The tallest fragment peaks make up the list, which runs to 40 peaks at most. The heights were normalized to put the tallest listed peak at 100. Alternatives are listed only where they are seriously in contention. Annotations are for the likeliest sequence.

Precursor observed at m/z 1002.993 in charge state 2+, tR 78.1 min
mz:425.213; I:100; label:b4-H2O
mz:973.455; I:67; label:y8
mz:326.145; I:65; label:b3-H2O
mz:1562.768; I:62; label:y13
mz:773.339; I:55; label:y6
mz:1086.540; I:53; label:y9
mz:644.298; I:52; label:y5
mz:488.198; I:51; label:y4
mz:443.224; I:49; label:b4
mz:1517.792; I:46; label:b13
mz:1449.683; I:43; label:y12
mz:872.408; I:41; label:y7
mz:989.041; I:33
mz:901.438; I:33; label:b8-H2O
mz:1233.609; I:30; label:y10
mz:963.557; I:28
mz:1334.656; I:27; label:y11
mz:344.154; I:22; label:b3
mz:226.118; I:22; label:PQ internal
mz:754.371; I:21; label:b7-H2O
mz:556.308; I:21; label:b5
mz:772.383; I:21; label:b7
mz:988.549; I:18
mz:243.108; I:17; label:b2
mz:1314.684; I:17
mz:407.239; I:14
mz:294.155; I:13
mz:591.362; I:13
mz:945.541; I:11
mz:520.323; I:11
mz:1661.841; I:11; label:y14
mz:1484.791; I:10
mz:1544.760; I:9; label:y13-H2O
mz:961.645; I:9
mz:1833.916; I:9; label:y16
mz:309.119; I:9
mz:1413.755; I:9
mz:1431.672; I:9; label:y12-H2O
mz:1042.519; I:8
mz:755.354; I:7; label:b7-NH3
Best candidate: [+43.0058]-QATVLDTFLTVERPQED, 0.99
Modified residues: carbamylation on the N-terminus | Chemical formula: C86H137N23O32 | Calculated mass: 2003.9800 Da | Backbone bonds with an ion: 13 of 16 | From protein: Dysbindin domain-containing protein 1 (DBNDD1, Q9H9R9) | Position in protein: 142-158 | Order not fixed by the main ion series: P14-D17

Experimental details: The material is from Homo sapiens. Recorded for this sample: strain: BT-474; material: cultured breast cancer cells; extract: full proteome, hydrophilic strong anion exchange fractionation; fraction: 16. Frag. method: HCD.